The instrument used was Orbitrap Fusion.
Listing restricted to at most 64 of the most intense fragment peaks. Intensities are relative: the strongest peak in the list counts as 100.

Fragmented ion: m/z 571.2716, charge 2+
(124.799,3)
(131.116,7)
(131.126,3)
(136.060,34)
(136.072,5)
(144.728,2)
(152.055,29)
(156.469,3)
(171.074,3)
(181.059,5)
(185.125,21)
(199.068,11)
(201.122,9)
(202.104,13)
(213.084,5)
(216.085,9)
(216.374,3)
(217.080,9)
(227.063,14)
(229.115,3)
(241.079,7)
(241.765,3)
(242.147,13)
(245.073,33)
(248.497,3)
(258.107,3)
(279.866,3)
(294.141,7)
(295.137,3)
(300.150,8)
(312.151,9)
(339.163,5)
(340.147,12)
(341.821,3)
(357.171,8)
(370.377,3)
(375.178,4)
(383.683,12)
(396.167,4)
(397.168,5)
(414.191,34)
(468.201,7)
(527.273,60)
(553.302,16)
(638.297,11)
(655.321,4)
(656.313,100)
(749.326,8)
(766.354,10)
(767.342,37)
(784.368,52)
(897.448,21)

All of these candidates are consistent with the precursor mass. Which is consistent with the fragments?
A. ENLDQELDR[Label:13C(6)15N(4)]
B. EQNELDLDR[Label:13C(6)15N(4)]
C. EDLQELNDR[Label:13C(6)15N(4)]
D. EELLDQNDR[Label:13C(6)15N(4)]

C, namely EDLQELNDR[Label:13C(6)15N(4)]. Looking at matched b and y ions, we get 3 for A, 3 for B, 8 for C and 3 for D.

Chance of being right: 99%
Annotated peaks:
185.125 → y1
201.122 → int(DL-CO)
217.080 → a2
227.063 → b2-H2O
229.115 → int(DL)
242.147 → int(LQ)
245.073 → b2
258.107 → int(QE)
300.150 → y2
340.147 → b3-H2O
357.171 → int(DLQ)
383.683 → y6-H2O(2+)
397.168 → y3-NH3
414.191 → y3
468.201 → b4-H2O
527.273 → y4
656.313 → y5
766.354 → y6-H2O
767.342 → y6-NH3
784.368 → y6
897.448 → y7